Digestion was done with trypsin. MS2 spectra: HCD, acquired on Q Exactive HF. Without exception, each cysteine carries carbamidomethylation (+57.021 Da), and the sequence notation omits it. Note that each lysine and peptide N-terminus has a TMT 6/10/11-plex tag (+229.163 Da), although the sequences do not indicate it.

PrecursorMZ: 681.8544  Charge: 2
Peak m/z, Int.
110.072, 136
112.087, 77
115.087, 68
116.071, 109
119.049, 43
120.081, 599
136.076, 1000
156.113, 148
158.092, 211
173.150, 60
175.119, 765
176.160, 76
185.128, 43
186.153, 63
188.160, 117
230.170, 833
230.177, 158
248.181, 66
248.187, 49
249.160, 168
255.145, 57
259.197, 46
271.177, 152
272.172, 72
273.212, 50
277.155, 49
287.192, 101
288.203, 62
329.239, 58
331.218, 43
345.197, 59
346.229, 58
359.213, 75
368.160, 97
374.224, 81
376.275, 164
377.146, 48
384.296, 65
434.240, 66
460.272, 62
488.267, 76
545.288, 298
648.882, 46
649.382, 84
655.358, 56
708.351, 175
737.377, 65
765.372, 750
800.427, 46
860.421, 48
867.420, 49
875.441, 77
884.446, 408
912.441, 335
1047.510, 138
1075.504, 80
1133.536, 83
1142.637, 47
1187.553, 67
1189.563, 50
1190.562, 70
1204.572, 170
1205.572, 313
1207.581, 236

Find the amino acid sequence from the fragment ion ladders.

Precursor m/z 681.8544 at 2+ works out to 1361.694 Da neutral mass.

y series | from C-terminus | start H2O + H+ (19.018):
y1 175.119: +156.101 = R
y2 288.203: +113.084 = L/I
y(n) 655.358: +367.155 = an unread stretch
y(n) 875.441: +220.083 = a gap that could be G + Y
Step from the final y ion to the whole peptide (MH+): 487.26 = perhaps E + E, after taking off the terminal +229.16

b ladder from the N-terminus, baseline proton = 1.007:
b1 287.192: +286.185 = G with the terminal +229.16
b2 374.224: +87.032 = S
b3 488.267: +114.043 = N
b4 545.288: +57.021 = G
b5 708.351: +163.063 = Y
b6 765.372: +57.021 = G
b7 912.441: +147.069 = F
b8 1075.504: +163.063 = Y
Last b ion to MH+ minus water: 269.19 = a gap that could be L/I + R

GSNGYGFYLR matches; calculated mass 1361.693 Da. The masses do not tell L from I, so that choice is not read from the ladders.

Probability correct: 99%
Matched peaks:
112.087: R-NH3 immonium
120.081: F immonium
136.076: Y immonium
158.092: y1-NH3
175.119: y1
230.170: whole tag
249.160: int YL-CO
259.197: a1
271.177: y2-NH3
277.155: int YL
287.192: b1
288.203: y2
346.229: a2
368.160: int YGF
374.224: b2
434.240: y3-NH3
460.272: a3
488.267: b3
545.288: b4
655.358: y5
708.351: b5
737.377: a6
765.372: b6
875.441: y7
884.446: a7
912.441: b7
1047.510: a8
1075.504: b8